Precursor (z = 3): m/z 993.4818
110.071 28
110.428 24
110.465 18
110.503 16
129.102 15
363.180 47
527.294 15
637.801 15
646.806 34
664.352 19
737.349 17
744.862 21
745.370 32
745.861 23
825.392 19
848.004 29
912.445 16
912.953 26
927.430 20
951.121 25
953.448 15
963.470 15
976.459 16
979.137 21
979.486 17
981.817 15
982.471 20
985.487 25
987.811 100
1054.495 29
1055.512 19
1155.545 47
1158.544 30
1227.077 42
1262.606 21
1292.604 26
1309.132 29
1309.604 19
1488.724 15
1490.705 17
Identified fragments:
363.180,y3
825.392,y7
953.448,y8
1054.495,y9
1155.545,y10
1292.604,y11
646.806,y11++
1488.724,y13
744.862,y13++
527.294,b6
664.352,b7
1490.705,b15
745.861,b15++
912.445,b18++
637.801,y11-H2O++
737.349,b15-NH3++
987.811,parent-NH3+++
110.071,immonium H
745.370,y13++ isotope
912.953,b18++ isotope
Rank 1: KAGAQAHGTICYTTSPVHTTQTFVDMGR
ID confidence: good
Intensity explained: 56% | Cleavages seen: 9 of 27 | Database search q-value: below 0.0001 | From protein: Methylmalonyl-CoA carboxytransferase (Amuc_2034, B2UP73) | Stretches of unproven order: K1-A6, G8-S15, P16-V17, T22-D25, M26-R28

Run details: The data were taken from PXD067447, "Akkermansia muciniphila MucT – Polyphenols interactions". The sample analysed here came from Akkermansia muciniphila ATCC BAA-835. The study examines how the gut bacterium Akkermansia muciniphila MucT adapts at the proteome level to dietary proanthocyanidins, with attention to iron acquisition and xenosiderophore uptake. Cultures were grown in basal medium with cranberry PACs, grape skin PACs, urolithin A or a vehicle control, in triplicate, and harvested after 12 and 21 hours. Experimental condition: strain: MucT (ATCC BAA-835); material: cells; medium: basal medium; treatment: vehicle control; time: 21 h. Proteins were digested with trypsin. The instrument was Orbitrap Exploris 480, and the fragmentation method was HCD.